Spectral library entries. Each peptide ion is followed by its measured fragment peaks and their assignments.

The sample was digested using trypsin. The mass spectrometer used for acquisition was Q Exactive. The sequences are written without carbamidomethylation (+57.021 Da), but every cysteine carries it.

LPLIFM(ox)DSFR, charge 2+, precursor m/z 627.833
m/z 211.144: 100 (b2)
m/z 183.149: 72 (a2)
m/z 818.349: 59 (y6)
m/z 409.219: 50 (y3)
m/z 754.349: 49 (y6-CH4SO)
m/z 931.432: 47 (y7)
m/z 867.435: 44 (y7-CH4SO)
m/z 324.227: 37 (b3)
m/z 571.289: 33 (y9++)
m/z 980.520: 31 (y8-CH4SO)
m/z 136.076: 31
m/z 175.119: 29 (y1)
m/z 1044.515: 27 (y8)
m/z 524.245: 15 (y4)
m/z 201.123: 13
m/z 199.180: 11 (internal LI-CO)
m/z 671.282: 8 (y5)
m/z 173.128: 7
m/z 227.175: 6 (internal LI)
m/z 157.133: 6
m/z 607.281: 3 (y5-CH4SO)
m/z 133.086: 3
m/z 1141.571: 3 (y9)
m/z 409.316: 3
Est. probability: 99%